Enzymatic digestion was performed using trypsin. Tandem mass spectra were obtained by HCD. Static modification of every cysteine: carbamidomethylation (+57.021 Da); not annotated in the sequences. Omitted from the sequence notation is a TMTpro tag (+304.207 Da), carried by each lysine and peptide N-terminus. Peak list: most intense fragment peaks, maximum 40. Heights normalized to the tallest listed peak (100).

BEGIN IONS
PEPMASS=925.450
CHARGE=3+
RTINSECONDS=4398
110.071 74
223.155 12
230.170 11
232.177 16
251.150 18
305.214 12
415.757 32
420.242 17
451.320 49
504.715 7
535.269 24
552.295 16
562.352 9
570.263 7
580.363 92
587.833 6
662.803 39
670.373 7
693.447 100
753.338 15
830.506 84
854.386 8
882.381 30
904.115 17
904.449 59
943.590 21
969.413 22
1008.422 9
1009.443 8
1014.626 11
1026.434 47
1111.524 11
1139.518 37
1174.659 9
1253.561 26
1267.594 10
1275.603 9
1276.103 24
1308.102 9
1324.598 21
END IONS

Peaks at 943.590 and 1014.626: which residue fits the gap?
The peaks are 71.036 apart, matching alanine (A) with residue mass 71.037.

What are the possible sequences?
DDW[Dioxidation]ESGLNAM[Oxidation]ECALHLEK
Certainty: 90%

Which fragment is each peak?
immonium H = 110.071; int LH-CO = 223.155; int LH = 251.150; intact tag = 305.214; y4²⁺ = 415.757; b1 = 420.242; y1 = 451.320; b2 = 535.269; y2-H2O = 562.352; y2 = 580.363; y7²⁺ = 587.833; y3 = 693.447; b3 = 753.338; y4 = 830.506; a4 = 854.386; b4 = 882.381; parent-CH4SO³⁺ = 904.115; y5 = 943.590; b5 = 969.413; b6-H2O = 1008.422; y6 = 1014.626; b6 = 1026.434; y16-H2O²⁺ = 1111.524; b7 = 1139.518; y7 = 1174.659; b8 = 1253.561; b9 = 1324.598

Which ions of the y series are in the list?
y1, y2, y3, y4, y5, y6 and y7.